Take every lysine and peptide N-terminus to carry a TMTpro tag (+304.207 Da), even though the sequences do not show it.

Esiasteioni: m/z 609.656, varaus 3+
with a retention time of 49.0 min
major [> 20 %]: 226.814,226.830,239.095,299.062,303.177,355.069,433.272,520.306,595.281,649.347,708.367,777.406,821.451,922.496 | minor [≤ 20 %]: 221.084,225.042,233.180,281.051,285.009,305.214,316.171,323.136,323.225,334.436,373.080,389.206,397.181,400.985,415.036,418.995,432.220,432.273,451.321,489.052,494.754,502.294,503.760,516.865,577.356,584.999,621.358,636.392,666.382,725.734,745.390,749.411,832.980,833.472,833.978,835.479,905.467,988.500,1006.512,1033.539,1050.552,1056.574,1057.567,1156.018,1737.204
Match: QSEQQTLLYEQR
How sure: 0.99
PTMs: only the fixed ones | Bonds covered: 10 of 11 | Order taken from the database: Q11-R12
Explained peaks:
y5	708.37
b3	649.35
b1	433.27
y4	595.28
b2	520.31
y7	922.50
y6	821.45
b4	777.41
y2	303.18
y8	1050.55
y3	432.22
cleaved tag	305.21
b6-H2O	988.50
b2-H2O	502.29
a3	621.36
y8-NH3	1033.54
b5	905.47
b6	1006.51
a4	749.41

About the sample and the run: The protein sample was treated with trypsin for digestion. Run on Orbitrap Fusion Lumos.